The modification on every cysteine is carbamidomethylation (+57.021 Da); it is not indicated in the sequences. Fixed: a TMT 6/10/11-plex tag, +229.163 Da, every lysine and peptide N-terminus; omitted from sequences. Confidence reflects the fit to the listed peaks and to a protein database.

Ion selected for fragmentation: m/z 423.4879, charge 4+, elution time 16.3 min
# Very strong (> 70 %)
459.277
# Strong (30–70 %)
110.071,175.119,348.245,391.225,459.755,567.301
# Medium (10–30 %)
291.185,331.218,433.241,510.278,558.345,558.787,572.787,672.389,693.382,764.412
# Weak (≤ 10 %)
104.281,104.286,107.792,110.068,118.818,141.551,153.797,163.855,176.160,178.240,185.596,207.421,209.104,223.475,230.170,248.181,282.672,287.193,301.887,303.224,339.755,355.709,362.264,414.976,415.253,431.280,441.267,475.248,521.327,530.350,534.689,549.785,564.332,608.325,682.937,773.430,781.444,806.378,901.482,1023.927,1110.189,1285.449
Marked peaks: 459.277 b2, 391.225 y6(2+), 459.755 y7(2+), 110.071 H immonium, 567.301 y9(2+), 175.119 y1, 510.278 y8(2+), 291.185 y4(2+), 331.218 b1, 672.389 b4, 558.345 b3, 558.787 y9-17(2+), 693.382 y5-17, 764.412 y6-17, 773.430 b5, 431.280 a2, 441.267 b2-18, 282.672 y4-17(2+), 564.332 y4-17, 530.350 a3, 303.224 a1, 230.170 whole tag, 608.325 y10-17(2+), 901.482 y7-17, 355.709 y5(2+), 781.444 y6, 209.104 internal HA
Possible sequences: {"TQVNTHAEHLRR": "99%"}
Modified residues: only the fixed ones
Bonds covered: 9 of 11
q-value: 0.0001
Neutral mass: 1689.922 Da
Stretches of unproven order: H9-R11

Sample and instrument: The sample is from Felis catus. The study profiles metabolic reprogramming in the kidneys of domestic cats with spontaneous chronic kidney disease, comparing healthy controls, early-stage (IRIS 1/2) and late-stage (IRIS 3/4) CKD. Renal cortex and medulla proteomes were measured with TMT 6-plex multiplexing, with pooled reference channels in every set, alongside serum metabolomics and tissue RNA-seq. Tissue bead-beaten in RIPA, spiked with beta-lactoglobulin, reduced, alkylated, acetone precipitated, trypsin/Lys-C digested, TMT 6-plex labelled, pooled, RP and SCX cleaned; nanoLC-MS/MS on Orbitrap Fusion Lumos, three injections per TMT set. Digestion of the proteins employed trypsin. Source instrument: Orbitrap Fusion Lumos.